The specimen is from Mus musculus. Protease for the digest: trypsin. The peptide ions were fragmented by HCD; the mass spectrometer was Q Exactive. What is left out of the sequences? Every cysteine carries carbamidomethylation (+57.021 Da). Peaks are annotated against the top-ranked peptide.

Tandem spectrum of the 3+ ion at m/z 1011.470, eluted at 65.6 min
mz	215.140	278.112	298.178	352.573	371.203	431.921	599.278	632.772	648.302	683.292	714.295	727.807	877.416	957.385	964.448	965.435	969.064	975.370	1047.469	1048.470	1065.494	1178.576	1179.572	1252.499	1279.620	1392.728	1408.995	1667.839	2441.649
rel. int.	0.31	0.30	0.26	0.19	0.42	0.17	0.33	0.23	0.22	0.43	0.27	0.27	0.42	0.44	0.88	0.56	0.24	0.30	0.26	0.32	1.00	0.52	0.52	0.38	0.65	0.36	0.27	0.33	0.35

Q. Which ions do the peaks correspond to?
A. 371.203 is y3, 648.302 is y5, 877.416 is y7, 964.448 is y8, 1065.494 is y9, 1178.576 is y10, 1279.620 is y11, 1392.728 is y12, 1667.839 is y15, 599.278 is b6, 714.295 is b7, 975.370 is b9, 1252.499 is b11, 1047.469 is y9-H2O, 1048.470 is y9-NH3, 957.385 is b9-H2O, 215.140 is TL internal, 278.112 is YN internal, 1179.572 is y10+i

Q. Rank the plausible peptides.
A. TPQNSADCTYNLSSTLTLTSTQYNSHK (high, 98%)

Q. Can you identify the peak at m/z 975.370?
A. What appears at m/z 975.370 is b9, namely the first 9 residues (TPQNSADCT), charge 1+.